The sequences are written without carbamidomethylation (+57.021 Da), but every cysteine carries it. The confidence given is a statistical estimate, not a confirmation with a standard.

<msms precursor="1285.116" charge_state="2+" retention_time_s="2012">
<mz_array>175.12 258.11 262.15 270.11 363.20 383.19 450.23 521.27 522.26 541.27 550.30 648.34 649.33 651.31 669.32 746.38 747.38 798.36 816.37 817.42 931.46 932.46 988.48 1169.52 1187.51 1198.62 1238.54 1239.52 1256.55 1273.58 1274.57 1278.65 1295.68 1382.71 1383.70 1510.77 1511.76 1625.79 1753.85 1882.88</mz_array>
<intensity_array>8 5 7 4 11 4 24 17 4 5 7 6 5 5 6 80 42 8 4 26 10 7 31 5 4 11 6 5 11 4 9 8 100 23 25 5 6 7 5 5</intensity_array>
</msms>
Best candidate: EASLGTQEQN[Deamidated]QSPPLGNAPQASTSR
Confidence: leaning
Other contenders: EASLGTQEQNQ[Deamidated]SPPLGNAPQASTSR - doubtful
Localization is not certain.
Observed mass: 2568.217 Da
Ions assigned (first sequence):
- 175.12: y1
- 262.15: y2
- 363.20: y3
- 450.23: y4
- 521.27: y5
- 649.33: y6
- 746.38: y7
- 817.42: y8
- 931.46: y9
- 988.48: y10
- 1198.62: y12
- 1295.68: y13
- 648.34: y13²⁺
- 1382.71: y14
- 1510.77: y15
- 1625.79: y16
- 1753.85: y17
- 816.37: b8
- 1187.51: b11
- 1278.65: y13-NH3
- 747.38: y15-NH3²⁺
- 270.11: b3-H2O
- 383.19: b4-H2O
- 541.27: b6-H2O
- 669.32: b7-H2O
- 798.36: b8-H2O
- 1169.52: b11-H2O
- 1256.55: b12-H2O
- 258.11: internal-QE
- 550.30: internal-PPLGNA
- 1383.70: y14 iso1
- 1511.76: y15 iso1

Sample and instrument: The biological material was derived from Homo sapiens. Digestion was done with trypsin. Fragmentation type: HCD.